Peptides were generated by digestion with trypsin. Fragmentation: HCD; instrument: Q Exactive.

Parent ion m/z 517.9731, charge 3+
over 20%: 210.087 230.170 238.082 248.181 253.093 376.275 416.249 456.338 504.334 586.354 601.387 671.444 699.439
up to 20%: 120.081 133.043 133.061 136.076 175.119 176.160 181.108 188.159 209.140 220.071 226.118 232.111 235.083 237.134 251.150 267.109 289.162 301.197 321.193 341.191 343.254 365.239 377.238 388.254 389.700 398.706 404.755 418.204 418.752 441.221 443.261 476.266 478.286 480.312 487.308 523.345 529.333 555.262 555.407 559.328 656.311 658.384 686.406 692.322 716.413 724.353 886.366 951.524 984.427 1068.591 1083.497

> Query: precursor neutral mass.
It comes to 1550.897 Da, via (m/z − 1.00728) × 3.

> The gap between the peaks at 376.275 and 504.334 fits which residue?
With a residue mass of 128.059, glutamine (Q) matches the gap of 128.059.

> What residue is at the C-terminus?
Lysine, written K.

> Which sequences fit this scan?
#1 [+229.1629]-WIGLHDPQK[+229.1629] (prob. 99%)

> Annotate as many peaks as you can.
586.354: b3, 230.170: cleaved tag, 601.387: y3, 376.275: y1, 699.439: b4, 253.093: int. HD, 504.334: y2, 671.444: a4, 416.249: b1, 529.333: b2, 301.197: y3++, 487.308: y2-NH3, 388.254: a1, 476.266: b6++, 418.752: b5++, 226.118: int. PQ, 716.413: y4, 951.524: b6, 251.150: int. LH

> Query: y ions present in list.
y1, y2, y3 and y4.

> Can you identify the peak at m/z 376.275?
m/z 376.275 is labelled y1, which refers to the last residue (K), charge 1+.